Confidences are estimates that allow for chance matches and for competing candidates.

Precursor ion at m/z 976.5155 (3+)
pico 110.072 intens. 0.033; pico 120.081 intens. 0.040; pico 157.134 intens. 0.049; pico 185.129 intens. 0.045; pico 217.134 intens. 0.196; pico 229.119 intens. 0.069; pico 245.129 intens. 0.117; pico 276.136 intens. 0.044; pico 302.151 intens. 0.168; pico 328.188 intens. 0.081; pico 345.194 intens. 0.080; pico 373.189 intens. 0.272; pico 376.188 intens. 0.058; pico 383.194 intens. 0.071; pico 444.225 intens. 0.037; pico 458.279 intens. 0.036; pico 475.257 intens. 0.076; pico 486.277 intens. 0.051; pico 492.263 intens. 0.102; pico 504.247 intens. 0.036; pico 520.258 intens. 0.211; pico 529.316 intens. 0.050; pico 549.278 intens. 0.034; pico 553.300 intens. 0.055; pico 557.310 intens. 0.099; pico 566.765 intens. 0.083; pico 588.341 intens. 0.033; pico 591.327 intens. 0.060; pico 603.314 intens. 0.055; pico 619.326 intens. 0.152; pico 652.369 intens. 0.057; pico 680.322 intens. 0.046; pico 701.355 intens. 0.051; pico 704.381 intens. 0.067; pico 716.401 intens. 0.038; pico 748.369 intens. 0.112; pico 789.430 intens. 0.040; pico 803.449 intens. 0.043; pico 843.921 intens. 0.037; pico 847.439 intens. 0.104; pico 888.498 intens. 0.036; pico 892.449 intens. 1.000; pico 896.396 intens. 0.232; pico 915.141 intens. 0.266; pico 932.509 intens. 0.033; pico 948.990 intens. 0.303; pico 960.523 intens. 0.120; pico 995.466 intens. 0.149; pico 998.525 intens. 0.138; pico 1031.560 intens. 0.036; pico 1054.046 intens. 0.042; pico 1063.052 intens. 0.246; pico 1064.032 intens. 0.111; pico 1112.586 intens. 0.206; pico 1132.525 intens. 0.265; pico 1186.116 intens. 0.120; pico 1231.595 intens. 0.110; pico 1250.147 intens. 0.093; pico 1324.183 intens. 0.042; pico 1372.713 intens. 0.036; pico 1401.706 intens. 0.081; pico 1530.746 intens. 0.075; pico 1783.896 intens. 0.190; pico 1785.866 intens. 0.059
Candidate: LAPFGAFVEVLPGVEGLVHVSEMSWTR (prob. 0.99)
Modifications: none
Calculated mass: 2926.5051 Da
Mass error: +6.7 ppm
Cleavages seen: 18 of 26
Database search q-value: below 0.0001
Species: Nitratidesulfovibrio vulgaris
Peak identities:
110.072: H immonium
120.081: F immonium
157.134: a2
185.129: b2
217.134: int(PF-CO)
229.119: int(VE)
245.129: int(PF)
276.136: int(FGA)
302.151: int(PFG)
328.188: int(VEV)
373.189: int(APFG)
376.188: int(FVE)
383.194: int(PGVE)
458.279: a5
475.257: int(FVEV)
486.277: b5
520.258: int(PFGAF)
529.316: a6
549.278: y4
553.300: int(PGVEGL)
557.310: b6
566.765: y9++
619.326: int(PFGAFV)
680.322: y5
701.355: y12++
704.381: b7
803.449: b8
843.921: y15++
892.449: y16++
896.396: y7
915.141: y25+++
948.990: y17++
995.466: y8
998.525: y18++
1031.560: b10
1054.046: y19-H2O++
1063.052: y19++
1112.586: y20++
1132.525: y9
1186.116: y21++
1231.595: y10
1250.147: y23++
1401.706: y12
1530.746: y13
1783.896: y16

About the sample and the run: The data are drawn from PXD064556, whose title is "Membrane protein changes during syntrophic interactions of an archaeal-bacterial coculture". Organisms in this study: Nitratidesulfovibrio vulgaris str. Hildenborough and Methanococcus maripaludis S2. Sample details: material: whole cells; medium: CCMA medium, anaerobic, 37 °C; time: stationary phase. Protease used: trypsin. Tandem mass spectra were obtained on Orbitrap Exploris 480 by means of HCD fragmentation.